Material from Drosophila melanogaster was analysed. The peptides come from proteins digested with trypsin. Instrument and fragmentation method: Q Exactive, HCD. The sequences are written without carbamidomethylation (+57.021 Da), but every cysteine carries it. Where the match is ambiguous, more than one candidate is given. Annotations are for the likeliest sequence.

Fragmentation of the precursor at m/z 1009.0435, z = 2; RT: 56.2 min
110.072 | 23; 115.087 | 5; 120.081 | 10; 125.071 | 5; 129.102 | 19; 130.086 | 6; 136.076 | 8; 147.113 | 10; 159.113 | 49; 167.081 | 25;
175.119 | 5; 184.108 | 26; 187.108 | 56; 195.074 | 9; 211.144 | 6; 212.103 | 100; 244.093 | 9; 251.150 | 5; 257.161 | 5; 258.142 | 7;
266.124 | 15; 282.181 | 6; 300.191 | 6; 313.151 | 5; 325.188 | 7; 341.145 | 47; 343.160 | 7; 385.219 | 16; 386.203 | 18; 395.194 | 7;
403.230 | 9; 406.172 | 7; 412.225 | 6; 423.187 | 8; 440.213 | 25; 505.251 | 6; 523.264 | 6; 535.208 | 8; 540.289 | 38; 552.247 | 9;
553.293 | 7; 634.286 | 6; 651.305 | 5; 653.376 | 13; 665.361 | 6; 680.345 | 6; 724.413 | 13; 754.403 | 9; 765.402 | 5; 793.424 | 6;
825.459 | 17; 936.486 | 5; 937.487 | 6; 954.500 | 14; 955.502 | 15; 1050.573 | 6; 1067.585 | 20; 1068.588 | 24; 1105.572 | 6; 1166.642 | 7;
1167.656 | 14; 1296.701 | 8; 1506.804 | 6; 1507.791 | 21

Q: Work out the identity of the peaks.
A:
147.113 y1
403.230 y3
540.289 y4
653.376 y5
724.413 y6
825.459 y7
954.500 y8
1067.585 y9
1506.804 y13
187.108 b2
300.191 b3
129.102 y1-H2O
130.086 y1-NH3
257.161 y2-H2O
258.142 y2-NH3
385.219 y3-H2O
386.203 y3-NH3
523.264 y4-NH3
936.486 y8-H2O
282.181 b3-H2O
159.113 a2
325.188 int. LPN
341.145 int. PNE
343.160 int. NEV
440.213 int. PNEV
651.305 int. PNPNEV
110.072 imm(H)
937.487 y8-H2O+i
955.502 y8+i
1068.588 y9+i

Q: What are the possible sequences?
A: SVLPNPNEVLETALHQQK
Conf.: confident

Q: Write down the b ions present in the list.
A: b2 and b3.